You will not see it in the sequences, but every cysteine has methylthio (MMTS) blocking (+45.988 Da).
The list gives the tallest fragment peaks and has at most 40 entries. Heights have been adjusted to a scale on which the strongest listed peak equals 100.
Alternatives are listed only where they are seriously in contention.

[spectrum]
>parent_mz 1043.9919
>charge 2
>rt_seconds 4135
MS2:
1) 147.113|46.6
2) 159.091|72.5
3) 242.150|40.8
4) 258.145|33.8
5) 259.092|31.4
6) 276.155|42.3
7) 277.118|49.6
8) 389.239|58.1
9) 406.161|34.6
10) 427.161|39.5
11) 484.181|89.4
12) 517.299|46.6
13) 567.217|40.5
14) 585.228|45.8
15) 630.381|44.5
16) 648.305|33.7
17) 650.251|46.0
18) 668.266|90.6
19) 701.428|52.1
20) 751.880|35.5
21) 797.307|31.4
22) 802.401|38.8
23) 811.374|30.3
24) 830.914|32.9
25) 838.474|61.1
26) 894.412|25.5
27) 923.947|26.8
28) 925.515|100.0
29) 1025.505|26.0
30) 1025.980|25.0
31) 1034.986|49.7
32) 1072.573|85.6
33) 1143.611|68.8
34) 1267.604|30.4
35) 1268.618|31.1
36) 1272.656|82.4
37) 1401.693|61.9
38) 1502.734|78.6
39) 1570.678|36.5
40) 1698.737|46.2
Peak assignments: y1+ (147.11), Imm-W (159.09), LQ internal (242.15), y2-H2O+ (258.15), EE internal (259.09), y2+ (276.16), y3+ (389.24), b3+ (427.16), b4+ (484.18), y4+ (517.30), b5-H2O+ (567.22), b5+ (585.23), y5+ (630.38), b6-H2O+ (668.27), y6+ (701.43), y13++ (751.88), b7-H2O+ (797.31), y14++ (802.40), y15++ (830.91), y7+ (838.47), y16++ (923.95), y8+ (925.52), precursor-H2O++ (1034.99), y9+ (1072.57), y10+ (1143.61), y11+ (1272.66), y12+ (1401.69), y13+ (1502.73), b14+ (1570.68), b15+ (1698.74)
Candidate: (-17.03)-QEWGTTEEAFSHALQLEK, near certain, 99%
Calculated mass: 2085.9643 Da; Error: +2.3 ppm; Intensity explained: 83%; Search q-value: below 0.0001; Neutral mass: 2085.969 Da; Stretches of unproven order: Q1-E2

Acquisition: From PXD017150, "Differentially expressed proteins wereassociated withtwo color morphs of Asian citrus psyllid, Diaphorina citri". The sample material stems from Diaphorina citri. Cleaved with trypsin. The mass spectrometer used for acquisition was Q Exactive.